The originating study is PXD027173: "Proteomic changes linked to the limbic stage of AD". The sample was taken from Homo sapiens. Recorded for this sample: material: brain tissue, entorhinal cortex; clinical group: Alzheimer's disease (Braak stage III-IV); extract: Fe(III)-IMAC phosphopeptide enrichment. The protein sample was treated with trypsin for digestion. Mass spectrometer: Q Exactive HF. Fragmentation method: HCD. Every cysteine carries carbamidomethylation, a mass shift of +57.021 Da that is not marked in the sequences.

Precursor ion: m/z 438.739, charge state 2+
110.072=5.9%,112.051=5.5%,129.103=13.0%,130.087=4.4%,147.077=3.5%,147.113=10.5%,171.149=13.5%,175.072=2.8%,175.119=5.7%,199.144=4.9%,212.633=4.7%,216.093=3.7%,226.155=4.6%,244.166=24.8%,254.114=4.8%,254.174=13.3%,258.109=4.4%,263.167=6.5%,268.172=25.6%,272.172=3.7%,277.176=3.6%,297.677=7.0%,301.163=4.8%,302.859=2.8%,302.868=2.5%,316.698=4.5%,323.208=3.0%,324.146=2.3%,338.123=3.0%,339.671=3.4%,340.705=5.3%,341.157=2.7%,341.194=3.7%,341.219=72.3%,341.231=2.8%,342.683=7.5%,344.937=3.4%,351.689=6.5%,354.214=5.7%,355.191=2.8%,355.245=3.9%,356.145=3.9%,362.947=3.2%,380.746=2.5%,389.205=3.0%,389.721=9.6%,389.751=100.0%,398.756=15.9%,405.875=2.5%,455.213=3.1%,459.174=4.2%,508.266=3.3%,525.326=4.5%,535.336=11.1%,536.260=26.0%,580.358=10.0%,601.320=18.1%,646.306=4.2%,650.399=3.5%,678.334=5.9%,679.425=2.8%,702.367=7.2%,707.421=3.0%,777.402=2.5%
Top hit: VVRT(ph)PPK
Match confidence: 0.99
Organism: Homo sapiens | Neutral mass: 875.463 Da | Termini: one end was not made by the enzyme
Annotation:
147.11  y1
244.17  y2
341.22  y3
678.33  y5
339.67  y5^2+
777.40  y6
389.21  y6^2+
199.14  b2
355.25  b3
536.26  b4
129.10  y1-H2O
130.09  y1-NH3
226.16  y2-H2O
323.21  y3-H2O
212.63  y4-H3PO4^2+
580.36  y5-H3PO4
679.43  y6-H3PO4
535.34  b5-H3PO4
268.17  b5-H3PO4^2+
316.70  b6-H3PO4^2+
171.15  a2
508.27  a4
389.75  precursor-H3PO4^2+
338.12  int(RT(ph))